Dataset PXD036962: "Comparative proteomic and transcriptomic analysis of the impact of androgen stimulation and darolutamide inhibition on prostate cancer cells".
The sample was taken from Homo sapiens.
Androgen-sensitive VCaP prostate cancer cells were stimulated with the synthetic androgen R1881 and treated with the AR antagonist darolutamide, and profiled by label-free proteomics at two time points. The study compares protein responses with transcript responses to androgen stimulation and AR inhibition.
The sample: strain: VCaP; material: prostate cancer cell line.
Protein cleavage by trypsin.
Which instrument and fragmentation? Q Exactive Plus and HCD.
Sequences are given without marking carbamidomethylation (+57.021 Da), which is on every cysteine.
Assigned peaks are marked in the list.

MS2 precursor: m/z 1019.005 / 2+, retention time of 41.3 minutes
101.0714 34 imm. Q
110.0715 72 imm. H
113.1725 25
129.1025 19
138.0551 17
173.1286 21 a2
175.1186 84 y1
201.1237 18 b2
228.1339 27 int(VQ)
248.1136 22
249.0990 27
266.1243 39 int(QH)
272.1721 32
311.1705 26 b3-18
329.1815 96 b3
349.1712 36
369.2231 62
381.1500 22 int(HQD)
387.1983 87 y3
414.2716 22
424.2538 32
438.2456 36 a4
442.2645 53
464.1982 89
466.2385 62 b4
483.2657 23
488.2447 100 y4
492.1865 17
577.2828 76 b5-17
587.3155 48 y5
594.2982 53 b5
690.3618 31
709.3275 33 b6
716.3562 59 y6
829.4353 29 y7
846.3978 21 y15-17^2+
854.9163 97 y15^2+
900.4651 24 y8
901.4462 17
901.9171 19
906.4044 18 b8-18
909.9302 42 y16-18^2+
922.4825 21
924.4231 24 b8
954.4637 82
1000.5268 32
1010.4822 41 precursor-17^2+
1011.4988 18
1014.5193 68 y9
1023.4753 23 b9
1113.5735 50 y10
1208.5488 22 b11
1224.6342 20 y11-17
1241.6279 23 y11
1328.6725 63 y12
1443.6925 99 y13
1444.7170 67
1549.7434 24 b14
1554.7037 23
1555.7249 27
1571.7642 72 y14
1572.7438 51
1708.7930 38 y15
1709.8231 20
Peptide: TVQHQDSQVNALEVTPDR, 99%
Modified residues: none
Chemical formula: C84H137N27O32
Theoretical neutral mass: 2035.9923 Da
Explained intensity: 67%
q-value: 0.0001
Organism: Homo sapiens
Order taken from the database: T1-V2, P16-D17